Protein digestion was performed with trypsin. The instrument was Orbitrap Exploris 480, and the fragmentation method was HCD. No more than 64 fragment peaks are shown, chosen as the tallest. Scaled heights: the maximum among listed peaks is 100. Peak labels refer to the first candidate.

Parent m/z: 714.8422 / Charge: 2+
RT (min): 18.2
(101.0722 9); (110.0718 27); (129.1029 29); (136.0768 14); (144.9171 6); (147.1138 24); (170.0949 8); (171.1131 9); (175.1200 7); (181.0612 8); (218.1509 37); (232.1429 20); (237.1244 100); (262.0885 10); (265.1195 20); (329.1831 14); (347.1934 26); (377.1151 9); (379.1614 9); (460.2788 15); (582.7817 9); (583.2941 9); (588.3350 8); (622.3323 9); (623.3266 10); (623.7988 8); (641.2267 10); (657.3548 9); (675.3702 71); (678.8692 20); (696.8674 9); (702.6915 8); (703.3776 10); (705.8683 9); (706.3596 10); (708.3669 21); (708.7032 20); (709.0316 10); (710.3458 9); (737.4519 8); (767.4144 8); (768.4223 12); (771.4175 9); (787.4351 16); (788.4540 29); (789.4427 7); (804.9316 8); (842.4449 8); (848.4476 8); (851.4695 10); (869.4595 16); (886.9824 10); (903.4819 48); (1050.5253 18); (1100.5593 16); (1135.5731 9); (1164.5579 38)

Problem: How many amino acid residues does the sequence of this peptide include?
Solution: Its length is 12 residues.

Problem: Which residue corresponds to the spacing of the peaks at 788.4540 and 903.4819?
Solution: The two peaks differ by 115.0279; this matches aspartate (D), residue mass 115.0269.

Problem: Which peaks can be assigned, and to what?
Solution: 147.11 [y1 +K], 218.15 [y2 +A], 347.19 [y3 +E], 460.28 [y4 +I], 588.34 [y5 +Q], 675.37 [y6 +S], 788.45 [y7 +I], 903.48 [y8 +D], 1050.53 [y9 +M[+15.9949]], 1164.56 [y10 +N], 582.78 [y10²⁺], 265.12 [b2 +TY], 379.16 [b3 +N], 641.23 [b5 +M[+15.9949]D], 129.10 [y1-H2O], 329.18 [y3-H2O], 657.35 [y6-H2O], 1100.56 [y10-CH4SO], 237.12 [a2], 262.09 [int(NM[+15.9949])], 377.12 [int(NM[+15.9949]D)], 101.07 [Imm-Q], 136.08 [Imm-Y]

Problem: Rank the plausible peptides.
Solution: TYNM[+15.9949]DISQIEAK [confident]

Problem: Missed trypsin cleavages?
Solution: Zero missed sites.

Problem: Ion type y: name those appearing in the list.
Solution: y1, y2, y3, y4, y5, y6, y7, y8, y9 and y10.